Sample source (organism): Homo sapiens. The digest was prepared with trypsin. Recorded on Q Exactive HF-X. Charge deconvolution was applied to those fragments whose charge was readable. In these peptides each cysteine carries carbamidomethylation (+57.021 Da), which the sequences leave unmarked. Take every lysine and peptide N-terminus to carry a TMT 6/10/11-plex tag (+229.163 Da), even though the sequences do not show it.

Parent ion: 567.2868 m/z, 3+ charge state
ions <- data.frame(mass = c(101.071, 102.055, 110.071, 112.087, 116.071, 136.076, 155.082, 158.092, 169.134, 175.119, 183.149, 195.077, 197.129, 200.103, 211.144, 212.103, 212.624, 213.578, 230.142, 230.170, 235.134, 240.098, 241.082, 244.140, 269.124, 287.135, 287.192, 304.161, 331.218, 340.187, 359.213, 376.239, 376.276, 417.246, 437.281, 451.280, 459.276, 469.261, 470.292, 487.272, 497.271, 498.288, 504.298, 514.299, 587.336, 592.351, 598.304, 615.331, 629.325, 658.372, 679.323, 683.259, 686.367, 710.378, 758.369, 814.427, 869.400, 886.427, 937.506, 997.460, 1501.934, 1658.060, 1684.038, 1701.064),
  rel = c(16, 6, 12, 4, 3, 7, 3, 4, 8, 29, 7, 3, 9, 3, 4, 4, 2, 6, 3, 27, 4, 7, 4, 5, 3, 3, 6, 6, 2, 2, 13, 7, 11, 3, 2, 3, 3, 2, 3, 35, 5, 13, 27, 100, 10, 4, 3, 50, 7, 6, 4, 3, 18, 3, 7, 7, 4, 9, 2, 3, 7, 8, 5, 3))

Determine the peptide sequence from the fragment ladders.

The precursor ion (m/z 567.2868, charge 3+) has a neutral mass of 1698.839 Da.

Starting from water plus a proton (19.018), the y series reads from the C-terminus:
y1 175.119: +156.101 = R
y2 304.161: +129.042 = E
y3 417.246: +113.085 = L/I
y4 514.299: +97.053 = P
y5 629.325: +115.026 = D
y6 758.369: +129.044 = E
y7 886.427: +128.058 = Q
Intact peptide (MH+) less the final y ion: 813.42 = an open gap

b series, reading in from the N-terminus, initial value a proton (1.007):
b1 359.213: +358.206 = E with the terminal +229.16
b2 487.272: +128.059 = Q
b3 615.331: +128.059 = Q
b4 686.367: +71.036 = A
b5 814.427: +128.060 = Q

Peptide match EQQAQQEDPIER; calc. mass 1698.838 Da. Telling L from I takes more than these masses.

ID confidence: secure
Interpreted peaks: 514.299 [y4]; 615.331 [b3]; 487.272 [b2]; 175.119 [y1]; 230.170 [whole tag]; 686.367 [b4]; 101.071 [immonium Q]; 359.213 [b1]; 587.336 [a3]; 886.427 [y7]; 758.369 [y6]; 629.325 [y5]; 183.149 [int(PI-CO)]; 814.427 [b5]; 304.161 [y2]; 102.055 [immonium E]; 658.372 [a4]; 497.271 [y4-NH3]; 158.092 [y1-NH3]; 211.144 [int(PI)]; 869.400 [y7-NH3]; 112.087 [immonium R-NH3]; 417.246 [y3]; 200.103 [int(QA)]; 459.276 [a2]; 287.135 [y2-NH3]; 598.304 [b3-NH3]; 997.460 [y8-NH3]; 469.261 [b2-H2O]; 340.187 [int(PIE)]; 331.218 [a1]